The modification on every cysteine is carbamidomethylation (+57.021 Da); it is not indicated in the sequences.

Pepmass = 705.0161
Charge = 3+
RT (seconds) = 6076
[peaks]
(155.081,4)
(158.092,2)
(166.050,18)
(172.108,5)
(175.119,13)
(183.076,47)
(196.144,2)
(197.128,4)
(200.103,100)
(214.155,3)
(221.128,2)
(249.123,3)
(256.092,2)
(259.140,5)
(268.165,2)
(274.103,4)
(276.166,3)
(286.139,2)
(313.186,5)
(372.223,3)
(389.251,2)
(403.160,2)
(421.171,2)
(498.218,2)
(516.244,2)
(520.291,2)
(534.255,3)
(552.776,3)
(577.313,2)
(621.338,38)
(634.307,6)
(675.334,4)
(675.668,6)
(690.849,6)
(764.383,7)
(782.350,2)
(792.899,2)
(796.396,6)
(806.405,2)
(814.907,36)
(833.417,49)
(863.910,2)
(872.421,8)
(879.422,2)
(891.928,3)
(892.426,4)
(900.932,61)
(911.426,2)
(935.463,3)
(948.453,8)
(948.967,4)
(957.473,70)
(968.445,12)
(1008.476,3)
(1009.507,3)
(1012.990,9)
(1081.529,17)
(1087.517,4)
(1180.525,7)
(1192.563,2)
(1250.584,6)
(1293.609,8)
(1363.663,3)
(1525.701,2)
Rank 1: AQIGDTFLYRDPDTMLTR - 0.99
PTMs: none; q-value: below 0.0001; Protein match: Ornithine cyclodeaminase/mu-crystallin family protein (SPO3821, Q5LLV0); Location: 33-50; Taxon: Ruegeria pomeroyi; Residues the ladder does not order: A1-Q2, P12-D13
Fragment ions:
* 158.092 = y1-NH3+
* 172.108 = a2+
* 175.119 = y1+
* 183.076 = b2-NH3+
* 200.103 = b2+
* 221.128 = internal-TF-CO
* 249.123 = internal-TF
* 256.092 = internal-GDT-H2O
* 259.140 = y2-NH3+
* 274.103 = internal-GDT
* 276.166 = y2+
* 286.139 = internal-IGD
* 313.186 = b3+
* 372.223 = y3-NH3+
* 389.251 = y3+
* 421.171 = internal-GDTF
* 520.291 = y4+
* 552.776 = y9++
* 621.338 = y5+
* 634.307 = y10++
* 690.849 = y11++
* 764.383 = y12++
* 814.907 = y13++
* 833.417 = y7+
* 863.910 = y14-NH3++
* 872.421 = y14++
* 891.928 = y15-H2O++
* 892.426 = y15-NH3++
* 900.932 = y15++
* 948.453 = y8+
* 948.967 = y16-NH3++
* 957.473 = y16++
* 1012.990 = y17-NH3++
* 1087.517 = y9-NH3+
* 1250.584 = y10-NH3+
* 1363.663 = y11-NH3+

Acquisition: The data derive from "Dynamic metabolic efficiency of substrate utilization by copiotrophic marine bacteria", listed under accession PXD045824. Organisms in this study: Alteromonas macleodii and Ruegeria pomeroyi DSS-3. Recorded for this sample: strain: DSS-3; material: cells; medium: acetate. The proteins underwent trypsin digestion. The instrument used was Orbitrap Fusion.